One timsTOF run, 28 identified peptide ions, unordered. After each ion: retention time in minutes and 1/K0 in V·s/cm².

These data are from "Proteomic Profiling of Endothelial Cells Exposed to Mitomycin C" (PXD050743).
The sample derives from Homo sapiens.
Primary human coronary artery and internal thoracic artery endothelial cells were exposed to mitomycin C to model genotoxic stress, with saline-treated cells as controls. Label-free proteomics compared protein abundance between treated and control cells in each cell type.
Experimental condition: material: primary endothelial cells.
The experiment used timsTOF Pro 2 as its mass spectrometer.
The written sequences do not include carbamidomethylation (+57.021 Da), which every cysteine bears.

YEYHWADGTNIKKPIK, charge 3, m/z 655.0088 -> 1/K0 0.903, RT 19.4 min
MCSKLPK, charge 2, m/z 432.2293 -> 1/K0 0.791, RT 7.8 min
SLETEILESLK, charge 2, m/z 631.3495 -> 1/K0 0.957, RT 54.4 min
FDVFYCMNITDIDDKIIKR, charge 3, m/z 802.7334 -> 1/K0 0.951, RT 54.5 min
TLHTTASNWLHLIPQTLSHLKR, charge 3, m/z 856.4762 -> 1/K0 1.056, RT 51.0 min
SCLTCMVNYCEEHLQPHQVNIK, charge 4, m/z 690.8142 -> 1/K0 0.912, RT 35.8 min
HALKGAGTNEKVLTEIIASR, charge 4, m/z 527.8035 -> 1/K0 0.841, RT 27.7 min
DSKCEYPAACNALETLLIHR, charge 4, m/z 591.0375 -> 1/K0 0.825, RT 50.2 min
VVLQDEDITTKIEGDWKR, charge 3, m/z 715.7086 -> 1/K0 0.941, RT 36.1 min
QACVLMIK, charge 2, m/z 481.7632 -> 1/K0 0.822, RT 25.9 min
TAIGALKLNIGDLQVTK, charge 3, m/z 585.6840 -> 1/K0 0.796, RT 48.6 min
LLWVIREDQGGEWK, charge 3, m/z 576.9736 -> 1/K0 0.785, RT 43.3 min
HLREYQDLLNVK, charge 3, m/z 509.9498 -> 1/K0 0.805, RT 28.2 min
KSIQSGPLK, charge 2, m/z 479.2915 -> 1/K0 0.792, RT 8.1 min
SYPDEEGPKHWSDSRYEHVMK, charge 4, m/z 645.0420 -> 1/K0 0.851, RT 16.7 min
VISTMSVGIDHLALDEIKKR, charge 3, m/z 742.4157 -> 1/K0 0.981, RT 39.4 min
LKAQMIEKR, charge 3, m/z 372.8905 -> 1/K0 0.700, RT 8.5 min
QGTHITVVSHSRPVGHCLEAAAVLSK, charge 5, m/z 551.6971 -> 1/K0 0.848, RT 21.8 min
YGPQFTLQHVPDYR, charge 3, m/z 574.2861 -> 1/K0 0.832, RT 33.3 min
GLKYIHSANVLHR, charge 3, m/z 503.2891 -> 1/K0 0.803, RT 15.0 min
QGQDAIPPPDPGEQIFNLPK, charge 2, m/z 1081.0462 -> 1/K0 1.195, RT 49.3 min
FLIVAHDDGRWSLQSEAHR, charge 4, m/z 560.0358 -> 1/K0 0.805, RT 31.7 min
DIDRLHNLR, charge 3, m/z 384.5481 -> 1/K0 0.705, RT 12.4 min
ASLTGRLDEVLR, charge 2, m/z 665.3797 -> 1/K0 0.988, RT 33.0 min
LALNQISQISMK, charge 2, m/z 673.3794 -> 1/K0 0.954, RT 40.0 min
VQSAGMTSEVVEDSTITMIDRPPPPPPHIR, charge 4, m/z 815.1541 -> 1/K0 0.959, RT 45.2 min
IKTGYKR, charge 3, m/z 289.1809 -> 1/K0 0.639, RT 5.1 min
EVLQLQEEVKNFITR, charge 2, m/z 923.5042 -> 1/K0 1.151, RT 51.9 min